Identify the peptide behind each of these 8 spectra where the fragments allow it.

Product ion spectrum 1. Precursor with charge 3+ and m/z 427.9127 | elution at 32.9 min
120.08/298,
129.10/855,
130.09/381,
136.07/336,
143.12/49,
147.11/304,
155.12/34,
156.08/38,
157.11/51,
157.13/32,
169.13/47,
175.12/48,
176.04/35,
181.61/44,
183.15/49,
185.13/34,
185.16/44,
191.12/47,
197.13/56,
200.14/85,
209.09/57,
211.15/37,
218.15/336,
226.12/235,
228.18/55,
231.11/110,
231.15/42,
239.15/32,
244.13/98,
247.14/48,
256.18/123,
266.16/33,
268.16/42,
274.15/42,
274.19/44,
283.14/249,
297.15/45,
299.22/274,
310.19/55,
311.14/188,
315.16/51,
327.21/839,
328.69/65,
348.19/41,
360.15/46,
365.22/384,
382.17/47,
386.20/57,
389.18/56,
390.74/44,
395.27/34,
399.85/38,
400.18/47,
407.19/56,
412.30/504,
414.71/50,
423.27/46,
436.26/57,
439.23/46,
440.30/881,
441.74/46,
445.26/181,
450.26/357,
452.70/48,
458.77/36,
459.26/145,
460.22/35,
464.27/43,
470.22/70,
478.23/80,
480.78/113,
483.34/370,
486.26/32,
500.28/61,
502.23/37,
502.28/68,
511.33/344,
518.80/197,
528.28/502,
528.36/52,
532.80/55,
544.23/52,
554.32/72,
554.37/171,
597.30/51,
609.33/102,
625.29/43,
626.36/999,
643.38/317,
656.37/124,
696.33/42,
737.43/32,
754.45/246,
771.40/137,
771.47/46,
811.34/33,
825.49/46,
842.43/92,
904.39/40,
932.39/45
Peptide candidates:
1. RVALADKYFAK | 0.99
Elemental formula: C60H96N16O15
Fragment assignments: 120.08 b(2)-NH3²⁺, 129.10 y(1)-H2O, 130.09 y(1)-NH3, 136.07 imm. Y, 147.11 y(1), 157.13 internal AL-CO, 185.13 internal AL, 200.14 y(2)-H2O, 218.15 y(2), 228.18 a(2), 239.15 b(2)-NH3, 244.13 internal DK, 256.18 b(2), 283.14 internal YF-CO, 299.22 a(3), 310.19 b(3)-NH3, 311.14 internal YF, 315.16 internal ADK, 327.21 b(3), 328.69 y(5)²⁺, 348.19 y(3)-NH3, 365.22 y(3), 382.17 internal YFA, 386.20 y(6)²⁺, 407.19 internal DKY, 412.30 a(4), 423.27 b(4)-NH3, 439.23 internal KYF, 440.30 b(4), 450.26 b(8)-H2O²⁺, 459.26 b(8)²⁺, 478.23 internal ADKY, 483.34 a(5), 511.33 b(5), 528.28 y(4), 532.80 b(9)²⁺, 554.32 y(10)-H2O²⁺, 609.33 b(6)-NH3, 626.36 b(6), 656.37 y(5), 737.43 b(7)-NH3, 754.45 b(7), 771.40 y(6), 842.43 y(7)

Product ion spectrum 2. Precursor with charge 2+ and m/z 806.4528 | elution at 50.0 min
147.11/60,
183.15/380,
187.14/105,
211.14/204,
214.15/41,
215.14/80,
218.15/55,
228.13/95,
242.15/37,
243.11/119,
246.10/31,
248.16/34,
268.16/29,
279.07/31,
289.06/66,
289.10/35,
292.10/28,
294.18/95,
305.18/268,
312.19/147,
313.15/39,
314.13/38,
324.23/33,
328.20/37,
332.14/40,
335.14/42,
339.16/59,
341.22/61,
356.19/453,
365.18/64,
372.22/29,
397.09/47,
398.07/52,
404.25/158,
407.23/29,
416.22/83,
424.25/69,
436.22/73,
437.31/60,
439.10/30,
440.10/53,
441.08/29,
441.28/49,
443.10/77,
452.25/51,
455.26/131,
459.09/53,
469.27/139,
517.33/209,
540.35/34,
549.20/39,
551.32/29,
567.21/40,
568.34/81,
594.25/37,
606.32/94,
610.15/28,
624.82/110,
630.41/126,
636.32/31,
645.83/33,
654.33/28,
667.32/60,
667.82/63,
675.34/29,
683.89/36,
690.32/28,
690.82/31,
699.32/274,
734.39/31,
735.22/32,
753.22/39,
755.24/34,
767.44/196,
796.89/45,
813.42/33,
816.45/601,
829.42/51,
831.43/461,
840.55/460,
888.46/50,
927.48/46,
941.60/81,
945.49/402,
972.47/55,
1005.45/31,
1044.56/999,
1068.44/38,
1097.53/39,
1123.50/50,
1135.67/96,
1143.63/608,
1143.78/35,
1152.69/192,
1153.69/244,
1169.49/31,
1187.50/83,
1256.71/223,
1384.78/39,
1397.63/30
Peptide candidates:
1. INQLVVEPTLQTTR | 0.90
Elemental formula: C70H122N20O23
Fragment assignments: 228.13 b(2), 294.18 internal PTL-H2O, 312.19 internal PTL, 328.20 a(3), 339.16 b(3)-NH3, 341.22 internal QLV, 356.19 b(3), 441.28 a(4), 452.25 b(4)-NH3, 455.26 internal NQLV, 469.27 b(4), 540.35 a(5), 551.32 b(5)-NH3, 568.34 b(5), 683.89 y(12)-H2O²⁺, 816.45 y(7), 927.48 y(8)-H2O, 945.49 y(8), 1044.56 y(9), 1143.63 y(10), 1256.71 y(11), 1384.78 y(12)

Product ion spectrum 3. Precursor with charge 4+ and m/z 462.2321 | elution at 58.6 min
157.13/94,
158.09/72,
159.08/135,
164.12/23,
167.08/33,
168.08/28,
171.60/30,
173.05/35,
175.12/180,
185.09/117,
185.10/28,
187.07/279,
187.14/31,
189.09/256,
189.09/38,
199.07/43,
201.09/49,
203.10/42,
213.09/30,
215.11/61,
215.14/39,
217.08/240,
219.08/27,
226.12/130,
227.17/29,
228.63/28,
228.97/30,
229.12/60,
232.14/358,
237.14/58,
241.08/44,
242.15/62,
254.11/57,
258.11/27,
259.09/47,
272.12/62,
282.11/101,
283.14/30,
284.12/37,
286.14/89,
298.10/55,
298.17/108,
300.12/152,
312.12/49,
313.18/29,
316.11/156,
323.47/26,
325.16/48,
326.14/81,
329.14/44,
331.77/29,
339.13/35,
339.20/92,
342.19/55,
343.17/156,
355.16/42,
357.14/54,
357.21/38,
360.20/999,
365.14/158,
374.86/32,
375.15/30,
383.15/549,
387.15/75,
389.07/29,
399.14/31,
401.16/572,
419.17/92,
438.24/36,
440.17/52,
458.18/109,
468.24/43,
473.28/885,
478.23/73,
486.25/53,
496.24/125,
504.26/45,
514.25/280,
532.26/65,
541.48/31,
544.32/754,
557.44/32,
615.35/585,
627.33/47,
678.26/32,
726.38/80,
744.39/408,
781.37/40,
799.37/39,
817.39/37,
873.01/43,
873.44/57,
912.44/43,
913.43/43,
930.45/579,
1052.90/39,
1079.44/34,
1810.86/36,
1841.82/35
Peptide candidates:
1. DTTTIIDGVGEEAAIQGR | 0.99
Elemental formula: C76H128N22O31
Fragment assignments: 158.09 y(1)-NH3, 159.08 internal GE-CO, 173.05 internal DG, 175.12 y(1), 185.09 internal TT-H2O, 187.07 internal GE, 187.14 internal TI-CO, 189.09 a(2), 199.07 b(2)-H2O, 201.09 internal EA, 203.10 internal TT, 215.11 y(2)-NH3, 215.14 internal TI, 217.08 b(2), 227.17 internal II, 228.63 y(4)-NH3²⁺, 229.12 internal ID, 232.14 y(2), 237.14 y(4)²⁺, 241.08 internal EE-H2O, 242.15 internal IQ, 259.09 internal EE, 272.12 internal DGV, 286.14 internal IDG, 298.10 internal GEE-H2O, 300.12 b(3)-H2O, 313.18 internal AIQ, 316.11 internal GEE, 329.14 internal DGVG, 342.19 y(3)-H2O, 343.17 y(3)-NH3, 360.20 y(3), 387.15 internal GEEA, 401.16 b(4)-H2O, 419.17 b(4), 473.28 y(4), 504.26 a(5), 514.25 b(5)-H2O, 532.26 b(5), 544.32 y(5), 615.35 y(6), 627.33 b(6)-H2O, 726.38 y(7)-H2O, 744.39 y(7), 817.39 b(8), 873.44 y(8), 912.44 y(9)-H2O, 913.43 y(9)-NH3, 930.45 y(9)

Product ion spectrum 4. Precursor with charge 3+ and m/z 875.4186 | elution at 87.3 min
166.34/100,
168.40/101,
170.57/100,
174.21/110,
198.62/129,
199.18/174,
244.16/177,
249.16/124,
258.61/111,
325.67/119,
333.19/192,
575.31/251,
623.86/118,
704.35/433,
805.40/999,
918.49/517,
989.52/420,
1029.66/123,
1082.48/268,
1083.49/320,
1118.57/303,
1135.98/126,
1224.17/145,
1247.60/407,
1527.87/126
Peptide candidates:
1. SVNSMGLGIM(ox)GGGSLEEALTELETGR | 0.45
2. SVNSM(ox)GLGIMGGGSLEEALTELETGR | 0.45
The doubt is over which residue is modified.
Fragment assignments (first sequence): 333.19 y(3), 575.31 y(5), 704.35 y(6), 805.40 y(7), 918.49 y(8), 989.52 y(9), 1118.57 y(10), 1247.60 y(11)

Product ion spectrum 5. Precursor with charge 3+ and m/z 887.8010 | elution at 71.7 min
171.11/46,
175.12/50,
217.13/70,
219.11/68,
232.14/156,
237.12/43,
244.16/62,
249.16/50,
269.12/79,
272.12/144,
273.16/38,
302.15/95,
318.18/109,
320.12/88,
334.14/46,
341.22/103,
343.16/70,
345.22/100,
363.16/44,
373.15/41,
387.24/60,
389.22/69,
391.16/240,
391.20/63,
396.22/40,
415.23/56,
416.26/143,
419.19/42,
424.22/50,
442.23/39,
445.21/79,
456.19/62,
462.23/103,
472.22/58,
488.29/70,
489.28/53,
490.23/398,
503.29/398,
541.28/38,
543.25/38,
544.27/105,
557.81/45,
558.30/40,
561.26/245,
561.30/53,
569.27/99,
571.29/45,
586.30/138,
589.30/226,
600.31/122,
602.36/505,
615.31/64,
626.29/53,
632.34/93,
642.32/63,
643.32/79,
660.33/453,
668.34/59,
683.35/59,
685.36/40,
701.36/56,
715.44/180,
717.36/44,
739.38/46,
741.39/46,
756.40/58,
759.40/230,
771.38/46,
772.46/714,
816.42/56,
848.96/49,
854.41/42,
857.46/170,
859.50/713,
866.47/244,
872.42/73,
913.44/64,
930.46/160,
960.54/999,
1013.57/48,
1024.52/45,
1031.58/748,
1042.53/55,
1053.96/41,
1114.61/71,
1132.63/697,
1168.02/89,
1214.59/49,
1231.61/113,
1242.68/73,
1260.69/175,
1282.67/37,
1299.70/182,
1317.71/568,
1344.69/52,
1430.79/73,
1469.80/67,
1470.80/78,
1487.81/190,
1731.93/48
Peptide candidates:
1. VGDFAVAVGNPFGLGQTATSGIVSALGR | 0.99
Elemental formula: C118H189N33O37
Fragment assignments: 171.11 internal AV, 175.12 y(1), 219.11 internal FA, 232.14 y(2), 269.12 internal GNP, 272.12 b(3), 302.15 internal PFG, 318.18 internal FAV, 320.12 internal GDF, 334.14 internal DFA, 341.22 internal AVAV, 345.22 y(3), 389.22 internal FAVA, 391.16 internal GDFA, 391.20 a(4), 415.23 internal PFGL, 416.26 y(4), 419.19 b(4), 462.23 a(5), 472.22 b(5)-H2O, 490.23 b(5), 503.29 y(5), 557.81 y(12)-H2O²⁺, 558.30 y(12)-NH3²⁺, 561.30 a(6), 571.29 b(6)-H2O, 589.30 b(6), 600.31 internal PFGLGQ, 602.36 y(6), 632.34 a(7), 642.32 b(7)-H2O, 660.33 b(7), 715.44 y(7), 741.39 b(8)-H2O, 759.40 b(8), 772.46 y(8), 816.42 b(9), 857.46 y(18)-H2O²⁺, 859.50 y(9), 866.47 y(18)²⁺, 913.44 b(10)-NH3, 930.46 b(10), 960.54 y(10), 1013.57 y(11)-H2O, 1031.58 y(11), 1114.61 y(12)-H2O, 1132.63 y(12), 1214.59 b(13)-NH3, 1231.61 b(13), 1242.68 y(13)-H2O, 1260.69 y(13), 1299.70 y(14)-H2O, 1317.71 y(14), 1344.69 b(14), 1430.79 y(15), 1469.80 y(16)-H2O, 1470.80 y(16)-H2O M+1, 1487.81 y(16), 1731.93 y(18)

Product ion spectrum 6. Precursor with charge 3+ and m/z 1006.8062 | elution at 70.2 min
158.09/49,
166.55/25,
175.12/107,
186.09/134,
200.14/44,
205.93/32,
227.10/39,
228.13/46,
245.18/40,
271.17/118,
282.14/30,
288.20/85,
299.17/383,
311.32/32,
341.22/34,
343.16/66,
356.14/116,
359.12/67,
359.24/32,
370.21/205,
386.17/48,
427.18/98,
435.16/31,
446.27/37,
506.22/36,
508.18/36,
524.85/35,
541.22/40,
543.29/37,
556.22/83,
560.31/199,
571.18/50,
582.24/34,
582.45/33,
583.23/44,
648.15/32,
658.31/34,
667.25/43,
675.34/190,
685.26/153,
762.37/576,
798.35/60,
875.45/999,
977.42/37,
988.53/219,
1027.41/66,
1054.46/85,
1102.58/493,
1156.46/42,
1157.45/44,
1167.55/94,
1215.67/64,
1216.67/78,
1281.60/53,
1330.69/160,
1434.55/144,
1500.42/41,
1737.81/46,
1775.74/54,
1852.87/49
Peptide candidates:
1. NALAPEEAEEINDEYDINIISDNSAIR | 0.99
Elemental formula: C127H200N34O51
Fragment assignments: 158.09 a(2), 175.12 y(1), 186.09 b(2), 200.14 internal IN-CO, 227.10 internal PE, 228.13 internal IN, 271.17 a(3), 282.14 b(3)-NH3, 288.20 y(2), 299.17 b(3), 341.22 internal INI, 343.16 internal IND, 356.14 internal PEE, 359.12 internal NDE, 359.24 y(3), 370.21 b(4), 427.18 internal APEE, 446.27 y(4), 543.29 y(5)-NH3, 556.22 internal PEEAE, 560.31 y(5), 658.31 y(6)-NH3, 675.34 y(6), 685.26 internal PEEAEE, 762.37 y(7), 875.45 y(8), 988.53 y(9), 1054.46 b(10), 1102.58 y(10), 1167.55 b(11), 1215.67 y(11), 1216.67 y(11) M+1, 1281.60 b(12), 1330.69 y(12), 1737.81 y(15)

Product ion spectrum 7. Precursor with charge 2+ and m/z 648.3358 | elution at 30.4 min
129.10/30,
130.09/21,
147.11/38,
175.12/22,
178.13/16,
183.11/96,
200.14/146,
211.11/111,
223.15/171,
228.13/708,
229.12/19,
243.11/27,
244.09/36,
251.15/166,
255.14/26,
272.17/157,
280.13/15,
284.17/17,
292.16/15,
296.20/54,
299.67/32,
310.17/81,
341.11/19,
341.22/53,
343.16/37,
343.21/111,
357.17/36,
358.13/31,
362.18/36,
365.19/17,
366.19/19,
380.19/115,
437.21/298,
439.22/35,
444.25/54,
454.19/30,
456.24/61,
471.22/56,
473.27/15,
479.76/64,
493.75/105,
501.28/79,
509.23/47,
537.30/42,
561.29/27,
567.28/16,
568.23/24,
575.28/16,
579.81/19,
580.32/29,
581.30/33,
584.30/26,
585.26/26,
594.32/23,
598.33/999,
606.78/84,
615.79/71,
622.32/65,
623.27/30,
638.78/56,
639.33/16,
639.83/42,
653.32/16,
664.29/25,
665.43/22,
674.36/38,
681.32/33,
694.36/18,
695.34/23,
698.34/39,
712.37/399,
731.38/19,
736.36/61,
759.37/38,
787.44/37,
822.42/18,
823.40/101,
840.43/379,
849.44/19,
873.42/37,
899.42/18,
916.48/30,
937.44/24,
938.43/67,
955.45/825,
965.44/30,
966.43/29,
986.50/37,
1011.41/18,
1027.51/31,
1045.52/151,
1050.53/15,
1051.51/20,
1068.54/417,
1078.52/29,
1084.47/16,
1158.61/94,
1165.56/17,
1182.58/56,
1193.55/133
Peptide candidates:
1. HLEELHNLYK | 0.50
2. HIEELHNLYK | 0.50
Leucine and isoleucine cannot be told apart here.
Fragment assignments (first sequence): 129.10 y(1)-H2O, 130.09 y(1)-NH3, 147.11 y(1), 223.15 a(2), 251.15 b(2), 292.16 y(2)-H2O, 310.17 y(2), 362.18 b(3)-H2O, 365.19 internal LHN, 380.19 b(3), 437.21 b(7)²⁺, 493.75 b(8)²⁺, 509.23 b(4), 537.30 y(4), 575.28 b(9)²⁺, 579.81 y(9)²⁺, 594.32 a(5), 622.32 b(5), 639.33 p-H2O²⁺, 639.83 p-NH3²⁺, 674.36 y(5), 731.38 a(6), 759.37 b(6), 787.44 y(6), 873.42 b(7), 916.48 y(7), 986.50 b(8), 1027.51 y(8)-H2O, 1045.52 y(8), 1158.61 y(9)

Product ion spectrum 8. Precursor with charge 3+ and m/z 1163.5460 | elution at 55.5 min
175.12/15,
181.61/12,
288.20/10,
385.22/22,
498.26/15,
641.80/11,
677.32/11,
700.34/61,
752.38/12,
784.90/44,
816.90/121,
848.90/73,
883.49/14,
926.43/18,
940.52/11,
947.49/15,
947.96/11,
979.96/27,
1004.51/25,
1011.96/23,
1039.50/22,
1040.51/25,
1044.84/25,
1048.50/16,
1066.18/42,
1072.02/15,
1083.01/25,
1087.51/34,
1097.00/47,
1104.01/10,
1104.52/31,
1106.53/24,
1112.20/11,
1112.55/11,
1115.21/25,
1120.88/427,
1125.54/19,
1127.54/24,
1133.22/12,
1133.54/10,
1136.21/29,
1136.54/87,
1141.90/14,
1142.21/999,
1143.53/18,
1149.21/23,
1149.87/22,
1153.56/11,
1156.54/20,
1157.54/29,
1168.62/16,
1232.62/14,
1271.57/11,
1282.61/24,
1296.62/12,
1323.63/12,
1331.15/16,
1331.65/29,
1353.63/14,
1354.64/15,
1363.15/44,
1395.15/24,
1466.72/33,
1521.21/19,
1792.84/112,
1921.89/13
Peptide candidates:
1. LDRWEPELNEAIPNDERDTTM(ox)PAAM(ox)ATTLR | 0.90
Elemental formula: C146H234N42O53S2
Fragment assignments: 175.12 y(1), 288.20 y(2), 385.22 b(3), 641.80 b(10)²⁺, 677.32 b(11)²⁺, 700.34 b(5), 816.90 y(15)-CH4SO²⁺, 848.90 y(15)²⁺, 883.49 y(9)-CH4SO, 926.43 b(7), 947.49 y(9), 979.96 y(18)-CH4SO²⁺, 1011.96 y(18)²⁺, 1039.50 b(17)²⁺, 1072.02 y(20)-CH4SO²⁺, 1087.51 y(28)³⁺, 1097.00 b(18)²⁺, 1104.01 y(20)²⁺, 1136.54 b(9)-NH3, 1142.21 p-CH4SO³⁺, 1153.56 b(9), 1157.54 p-H2O³⁺, 1232.62 y(12)-CH4SO, 1271.57 b(21)²⁺, 1282.61 b(10), 1296.62 y(12), 1353.63 b(11), 1354.64 b(11) M+1, 1363.15 y(25)-CH4SO²⁺, 1395.15 y(25)²⁺, 1466.72 b(12), 1792.84 b(15), 1921.89 b(16)

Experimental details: Enzyme used for proteolysis: trypsin. Fragmentation by HCD; spectra measured on Orbitrap Fusion Lumos.